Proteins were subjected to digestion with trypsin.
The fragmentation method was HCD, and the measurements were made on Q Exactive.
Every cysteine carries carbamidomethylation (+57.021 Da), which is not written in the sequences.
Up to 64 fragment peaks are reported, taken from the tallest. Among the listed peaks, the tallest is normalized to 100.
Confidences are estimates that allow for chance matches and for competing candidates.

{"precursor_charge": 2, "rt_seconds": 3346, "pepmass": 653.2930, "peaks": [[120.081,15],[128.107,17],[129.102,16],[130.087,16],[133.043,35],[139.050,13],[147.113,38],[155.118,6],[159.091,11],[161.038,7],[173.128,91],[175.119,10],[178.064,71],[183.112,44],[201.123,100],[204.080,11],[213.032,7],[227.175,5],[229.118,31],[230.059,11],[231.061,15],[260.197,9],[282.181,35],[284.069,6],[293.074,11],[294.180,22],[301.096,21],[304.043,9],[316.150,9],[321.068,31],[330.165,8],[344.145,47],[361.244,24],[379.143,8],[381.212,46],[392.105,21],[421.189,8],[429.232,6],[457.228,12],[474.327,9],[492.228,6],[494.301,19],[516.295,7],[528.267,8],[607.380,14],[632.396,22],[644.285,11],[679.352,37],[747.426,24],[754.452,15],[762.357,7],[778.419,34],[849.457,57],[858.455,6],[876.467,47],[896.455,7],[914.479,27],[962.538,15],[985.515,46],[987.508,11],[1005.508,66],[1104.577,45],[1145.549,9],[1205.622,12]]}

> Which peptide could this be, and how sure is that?
1) CCACFLLSFK, probability 0.99

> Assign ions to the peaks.
120.081 F immonium; 129.102 y1-H2O; 130.087 y1-NH3; 133.043 a1; 147.113 y1; 293.074 a2; 294.180 y2; 321.068 b2; 379.143 internal ACF; 381.212 y3; 392.105 b3; 421.189 internal CFL; 492.228 internal ACFL; 494.301 y4; 607.380 y5; 644.285 prec-H2O 2+; 754.452 y6; 914.479 y7; 985.515 y8; 1145.549 y9
Apparently also in the isolation window: VTVEEDGTITIK (2+, m/z 652.85): 201.123 b2; 260.197 y2; 361.244 y3; 429.232 b4; 474.327 y4; 632.396 y6; 747.426 y7; 876.467 y8; 1005.508 y9; 1104.577 y10; 1205.622 y11